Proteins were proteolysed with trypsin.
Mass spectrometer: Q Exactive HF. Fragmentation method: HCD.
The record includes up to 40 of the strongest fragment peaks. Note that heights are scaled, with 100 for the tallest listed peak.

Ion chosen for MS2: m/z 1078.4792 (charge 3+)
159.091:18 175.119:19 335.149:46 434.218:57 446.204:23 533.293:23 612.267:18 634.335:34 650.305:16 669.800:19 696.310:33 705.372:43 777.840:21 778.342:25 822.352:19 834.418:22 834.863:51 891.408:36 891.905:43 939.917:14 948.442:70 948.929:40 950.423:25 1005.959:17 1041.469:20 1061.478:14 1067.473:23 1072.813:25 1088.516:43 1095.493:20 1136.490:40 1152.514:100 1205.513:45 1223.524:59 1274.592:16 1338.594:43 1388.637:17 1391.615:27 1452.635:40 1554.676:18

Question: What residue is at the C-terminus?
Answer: R = arginine.

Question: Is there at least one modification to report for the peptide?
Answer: Yes, the peptide is modified: oxidation on M19 and carbamidomethylation on C26.

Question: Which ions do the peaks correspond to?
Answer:
- y1 +R, 175.119
- y2 +C[+57.0215], 335.149
- y3 +V, 434.218
- y5 +TV, 634.335
- y6 +A, 705.372
- y7 +E, 834.418
- y9 +M[+15.9949]N, 1095.493
- y10 +G, 1152.514
- y11 +W, 1338.594
- y11(2+), 669.800
- y12 +N, 1452.635
- y17(2+), 1005.959
- b5, 650.305
- b7 +GD, 822.352
- b9 +QW, 1136.490
- b10 +S, 1223.524
- b10(2+), 612.267
- b12 +PA, 1391.615
- b12(2+), 696.310
- b13 +Y, 1554.676
- b13(2+), 777.840
- b14(2+) +N, 834.863
- b15(2+) +L, 891.408
- b17(2+) +NW, 1041.469
- y10-CH4SO, 1088.516
- y11-CH4SO, 1274.592
- y12-CH4SO, 1388.637
- y16-NH3(2+), 948.929
- b10-H2O, 1205.513
- b16-NH3(2+), 939.917
- prec-NH3(3+), 1072.813
- int. PAYN, 446.204
- imm. W, 159.091
- b13(2+) isotope, 778.342
- b15(2+) isotope, 891.905

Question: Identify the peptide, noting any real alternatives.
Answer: VEFHHGDQWSPAYNLNWGM[+15.9949]NEATVVC[+57.0215]R
Chance of being right: 99%
Also possible: none close

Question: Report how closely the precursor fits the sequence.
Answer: Calc. m/z 1078.4821, error -2.6 ppm.

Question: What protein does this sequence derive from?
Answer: Soluble scavenger receptor cysteine-rich domain-containing protein SSC5D (SMAX5B_008157, A0A2U9CTD0), residues 777 to 803; number of other genes with the same peptide: 2.

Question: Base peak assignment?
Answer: That peak, m/z 1152.514, is y10: the last 10 residues (GMNEATVVCR), charge 1+.

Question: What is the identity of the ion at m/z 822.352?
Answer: m/z 822.352 is assigned as b7, that is, the first 7 residues (VEFHHGD), charge 1+.